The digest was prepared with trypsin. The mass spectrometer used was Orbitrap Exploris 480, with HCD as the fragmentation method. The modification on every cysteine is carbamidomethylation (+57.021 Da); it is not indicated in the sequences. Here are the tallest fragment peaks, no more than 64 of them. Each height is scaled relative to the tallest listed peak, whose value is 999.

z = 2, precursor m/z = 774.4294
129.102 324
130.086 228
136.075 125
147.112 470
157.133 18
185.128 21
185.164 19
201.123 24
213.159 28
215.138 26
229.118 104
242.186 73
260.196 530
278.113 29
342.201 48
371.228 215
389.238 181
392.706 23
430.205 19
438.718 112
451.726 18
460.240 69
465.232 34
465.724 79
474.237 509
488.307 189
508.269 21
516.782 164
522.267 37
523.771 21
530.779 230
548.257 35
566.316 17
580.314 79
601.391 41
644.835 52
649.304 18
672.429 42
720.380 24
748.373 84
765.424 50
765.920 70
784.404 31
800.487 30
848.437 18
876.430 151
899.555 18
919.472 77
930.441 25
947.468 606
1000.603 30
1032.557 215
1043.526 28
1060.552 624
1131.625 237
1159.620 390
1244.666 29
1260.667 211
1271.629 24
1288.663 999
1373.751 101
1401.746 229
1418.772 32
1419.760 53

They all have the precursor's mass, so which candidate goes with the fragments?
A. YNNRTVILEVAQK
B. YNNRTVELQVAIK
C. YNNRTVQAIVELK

C, that is, YNNRTVQAIVELK.

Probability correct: 0.99
Annotation: 1288.663 b(11)+ | 1060.552 b(9)+ | 947.468 b(8)+ | 260.196 y(2)+ | 474.237 b(8)++ | 147.112 y(1)+ | 1159.620 b(10)+ | 129.102 y(1)-H2O+ | 1131.625 a(10)+ | 530.779 b(9)++ | 1401.746 b(12)+ | 130.086 y(1)-NH3+ | 1032.557 a(9)+ | 371.228 y(3)-H2O+ | 1260.667 a(11)+ | 488.307 y(4)+ | 389.238 y(3)+ | 876.430 b(7)+ | 136.075 Y immonium | 438.718 b(7)++ | 229.118 int. VE | 1373.751 a(12)+ | 748.373 b(6)+ | 580.314 b(10)++ | 465.724 b(8)-NH3++ | 919.472 a(8)+ | 242.186 y(2)-H2O+ | 765.920 prec-NH3++ | 644.835 b(11)++ | 765.424 prec-H2O++ | 342.201 int. IVE | 672.429 y(6)+ | 601.391 y(5)+ | 522.267 b(9)-NH3++ | 548.257 b(4)+ | 465.232 b(8)-H2O++ | 800.487 y(7)+ | 1000.603 y(9)+ | 278.113 b(2)+ | 1043.526 b(9)-NH3+ | 213.159 int. IV | 930.441 b(8)-NH3+ | 1271.629 b(11)-NH3+ | 201.123 int. TV | 720.380 a(6)+ | 185.128 int. AI | 430.205 b(7)-NH3++ | 185.164 int. IV-CO | 649.304 b(5)+ | 157.133 int. AI-CO | 899.555 y(8)+ | 848.437 a(7)+